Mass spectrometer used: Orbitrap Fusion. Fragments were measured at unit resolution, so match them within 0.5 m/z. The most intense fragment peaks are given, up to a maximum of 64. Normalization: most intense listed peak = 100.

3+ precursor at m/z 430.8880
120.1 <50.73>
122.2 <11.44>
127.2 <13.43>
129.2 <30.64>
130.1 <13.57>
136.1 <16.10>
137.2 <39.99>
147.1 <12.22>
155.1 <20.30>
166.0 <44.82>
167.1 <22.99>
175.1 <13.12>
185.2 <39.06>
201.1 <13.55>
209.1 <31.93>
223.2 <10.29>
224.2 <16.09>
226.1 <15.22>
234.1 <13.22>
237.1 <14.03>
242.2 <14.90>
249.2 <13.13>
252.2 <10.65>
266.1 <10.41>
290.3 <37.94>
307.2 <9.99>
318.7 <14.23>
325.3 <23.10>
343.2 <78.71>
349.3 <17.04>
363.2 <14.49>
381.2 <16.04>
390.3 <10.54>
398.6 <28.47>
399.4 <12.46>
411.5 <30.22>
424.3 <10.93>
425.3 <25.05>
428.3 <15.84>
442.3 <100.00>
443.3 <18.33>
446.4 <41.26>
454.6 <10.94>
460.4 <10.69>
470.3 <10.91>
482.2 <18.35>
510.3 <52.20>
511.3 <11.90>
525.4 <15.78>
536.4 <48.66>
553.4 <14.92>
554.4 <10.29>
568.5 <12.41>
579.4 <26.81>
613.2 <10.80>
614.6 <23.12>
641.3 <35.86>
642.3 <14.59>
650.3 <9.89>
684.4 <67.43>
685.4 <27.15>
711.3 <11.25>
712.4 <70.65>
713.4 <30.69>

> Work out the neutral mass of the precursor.
Neutral mass: 1289.642 Da; formula: (m/z − 1.00728) × 3.

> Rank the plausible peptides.
VR[+10.0083]DEMAHVTGR[+10.0083] [99%]

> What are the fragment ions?
- 185.2: y1
- 224.2: y2-H2O
- 242.2: y2
- 249.2: b2-NH3
- 266.1: b2
- 290.3: y5 2+
- 343.2: y3
- 363.2: b3-H2O
- 381.2: b3
- 424.3: y4-H2O
- 442.3: y4
- 443.3: y4 iso1
- 510.3: b4
- 511.3: b4 iso1
- 525.4: b9 2+
- 579.4: y5
- 641.3: b5
- 642.3: b5 iso1
- 650.3: y6
- 712.4: b6
- 713.4: b6 iso1